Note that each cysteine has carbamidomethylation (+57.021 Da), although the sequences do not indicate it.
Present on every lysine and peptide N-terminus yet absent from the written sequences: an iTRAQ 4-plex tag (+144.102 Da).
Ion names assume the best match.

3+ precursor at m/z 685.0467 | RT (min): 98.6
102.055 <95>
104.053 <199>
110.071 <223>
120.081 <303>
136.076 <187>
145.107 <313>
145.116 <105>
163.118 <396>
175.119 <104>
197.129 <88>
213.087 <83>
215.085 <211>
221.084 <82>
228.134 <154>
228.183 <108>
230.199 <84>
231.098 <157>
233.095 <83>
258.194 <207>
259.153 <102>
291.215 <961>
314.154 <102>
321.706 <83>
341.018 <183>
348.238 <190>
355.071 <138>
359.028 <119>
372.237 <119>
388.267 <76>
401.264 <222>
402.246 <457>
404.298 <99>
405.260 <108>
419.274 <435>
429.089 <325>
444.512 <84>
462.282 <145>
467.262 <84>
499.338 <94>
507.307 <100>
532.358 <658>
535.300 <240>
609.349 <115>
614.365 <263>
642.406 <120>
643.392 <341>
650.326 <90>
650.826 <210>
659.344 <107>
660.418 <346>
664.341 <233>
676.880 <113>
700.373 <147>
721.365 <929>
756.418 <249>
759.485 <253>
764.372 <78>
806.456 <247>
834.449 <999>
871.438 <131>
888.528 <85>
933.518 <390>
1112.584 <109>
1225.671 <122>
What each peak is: 291.215 = y(1) +K; 419.274 = y(2) +Q; 532.358 = y(3) +I; 660.418 = y(4) +Q; 759.485 = y(5) +V; 888.528 = y(6) +E; 259.153 = b(1) +N; 372.237 = b(2) +L; 535.300 = b(3) +Y; 664.341 = b(4) +E; 721.365 = b(5) +G; 834.449 = b(6) +L; 933.518 = b(7) +V; 401.264 = y(2)-H2O; 402.246 = y(2)-NH3; 642.406 = y(4)-H2O; 643.392 = y(4)-NH3; 507.307 = a(3); 806.456 = a(6); 213.087 = int(TE-H2O); 215.085 = int(MT-H2O); 228.134 = int(VQ); 231.098 = int(TE); 233.095 = int(MT); 102.055 = imm. E; 104.053 = imm. M; 136.076 = imm. Y
Proposed peptides:
* NLYEGLVMTEVQIQK | 0.99
Calculated monoisotopic mass: 2052.1169 Da | Share of listed intensity explained: 60% | Cleavages seen: 13 of 14 | Neutral mass: 2052.118 Da

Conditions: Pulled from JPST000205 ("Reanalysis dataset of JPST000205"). The material is from Homo sapiens. The sample: strain: HCT116; material: cells; health: colorectal cancer; itraq mix: metastatic clone (116, 117) vs non-metastatic parent clone (114, 115). Peptides were produced with trypsin as the protease. The mass spectrometer used for acquisition was LTQ Orbitrap Velos.